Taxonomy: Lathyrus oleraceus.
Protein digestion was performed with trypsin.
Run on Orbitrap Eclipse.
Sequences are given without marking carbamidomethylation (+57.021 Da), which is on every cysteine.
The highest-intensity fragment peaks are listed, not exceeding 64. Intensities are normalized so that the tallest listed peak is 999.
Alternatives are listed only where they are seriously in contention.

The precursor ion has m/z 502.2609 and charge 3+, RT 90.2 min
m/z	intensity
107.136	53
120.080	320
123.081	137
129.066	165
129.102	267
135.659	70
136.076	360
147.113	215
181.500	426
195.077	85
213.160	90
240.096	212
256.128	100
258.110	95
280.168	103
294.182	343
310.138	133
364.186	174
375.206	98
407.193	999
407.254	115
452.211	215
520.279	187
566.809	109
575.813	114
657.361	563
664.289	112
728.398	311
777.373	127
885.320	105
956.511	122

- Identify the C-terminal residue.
  That is lysine (K).

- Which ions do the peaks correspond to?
  120.080 [F immonium], 129.102 [y1-H2O], 136.076 [Y immonium], 147.113 [y1], 240.096 [b2-H2O], 258.110 [b2], 294.182 [y2], 310.138 [PPD internal], 364.186 [SYL internal], 407.193 [PPPD internal], 452.211 [b4], 520.279 [PPPDL internal], 566.809 [y10-H2O²⁺], 575.813 [y10²⁺], 657.361 [y5], 664.289 [b6], 728.398 [y6], 777.373 [b7], 956.511 [y8]

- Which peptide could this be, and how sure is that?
  1) EQPPPDLASYLFK - high, 99%

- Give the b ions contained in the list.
  b2, b4, b6 and b7.

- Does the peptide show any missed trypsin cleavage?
  None were missed.

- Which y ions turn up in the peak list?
  y1, y2, y5, y6, y8 and y10.